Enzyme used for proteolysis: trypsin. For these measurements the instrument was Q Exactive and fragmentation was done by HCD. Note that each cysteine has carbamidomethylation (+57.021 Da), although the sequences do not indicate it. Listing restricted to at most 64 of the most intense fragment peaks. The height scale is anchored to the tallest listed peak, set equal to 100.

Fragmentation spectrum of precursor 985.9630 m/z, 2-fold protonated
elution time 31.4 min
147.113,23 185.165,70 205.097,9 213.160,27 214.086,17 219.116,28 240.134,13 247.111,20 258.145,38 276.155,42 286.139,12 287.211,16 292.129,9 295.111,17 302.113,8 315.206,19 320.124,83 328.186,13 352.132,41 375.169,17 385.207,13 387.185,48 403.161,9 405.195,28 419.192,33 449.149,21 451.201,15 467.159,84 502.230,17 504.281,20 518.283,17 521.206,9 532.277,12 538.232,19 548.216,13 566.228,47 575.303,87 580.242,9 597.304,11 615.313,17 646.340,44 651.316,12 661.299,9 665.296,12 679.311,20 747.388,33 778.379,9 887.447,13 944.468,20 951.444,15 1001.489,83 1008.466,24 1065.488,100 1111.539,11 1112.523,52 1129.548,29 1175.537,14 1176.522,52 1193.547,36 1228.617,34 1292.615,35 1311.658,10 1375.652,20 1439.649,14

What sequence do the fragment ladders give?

The precursor at m/z 985.9630, charge 2+, has a neutral mass of 1969.911 Da.

y ions in order from the C-terminus, measured from water plus a proton (19.018):
y1 147.113: +128.095 = K
y2 276.155: +129.042 = E
y3 405.195: +129.040 = E
y4 518.283: +113.088 = L/I
y5 575.303: +57.020 = G
y6 646.340: +71.037 = A
y7 747.388: +101.048 = T
y9 951.444: +204.056 = a gap consistent with G + M(+15.99)
y10 1008.466: +57.022 = G
y11 1065.488: +57.022 = G
y12 1193.547: +128.059 = Q
y13 1292.615: +99.068 = V
y14 1439.649: +147.034 = M(+15.99)
End of the y ladder to MH+: 531.27 = a stretch of undetermined residues

b ladder, read from the N-terminal end, beginning with a proton (1.007):
b2 213.160: +212.153 = a gap consistent with L/I + V
b3 328.186: +115.026 = D
b4 385.207: +57.021 = G
b5 532.277: +147.070 = F
b6 679.311: +147.034 = M(+15.99)
b7 778.379: +99.068 = V

That gives <212.153>DGFM[Oxidation]VQGG<204.056>TAGLEEK; these steps do not settle the rest. I and L are not distinguished.

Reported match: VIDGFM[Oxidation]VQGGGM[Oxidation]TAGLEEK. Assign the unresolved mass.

VI weighs 212.152, for the gap of 212.153.
GM[Oxidation] weighs 204.057, for the gap of 204.056.
The peptide's calculated mass is 1969.913 Da.

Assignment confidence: 99%
Identified fragments: y11 (1065.488), y5 (575.303), internal DGFM[Oxidation] (467.159), y11-CH4SO (1001.489), internal DGF (320.124), a2 (185.165), y12-NH3 (1176.522), y3-H2O (387.185), y6 (646.340), y2 (276.155), internal GFM[Oxidation] (352.132), y2-H2O (258.145), y12 (1193.547), y13 (1292.615), y13-CH4SO (1228.617), y7 (747.388), y12-CH4SO (1129.548), y3 (405.195), internal M[Oxidation]V-CO (219.116), b2 (213.160), y10 (1008.466), y1 (147.113), y10-CH4SO (944.468), y14-CH4SO (1375.652), b6 (679.311), a5 (504.281), internal M[Oxidation]V (247.111), y4 (518.283), internal M[Oxidation]VQ (375.169), internal FM[Oxidation] (295.111), b6-CH4SO (615.313), internal GFM[Oxidation]V (451.201), y9 (951.444), y12-H2O (1175.537), y14 (1439.649), b4 (385.207), b3 (328.186), y9-CH4SO (887.447), internal IDG (286.139), b5 (532.277), a6 (651.316), b7 (778.379), internal GF (205.097), b6-H2O (661.299)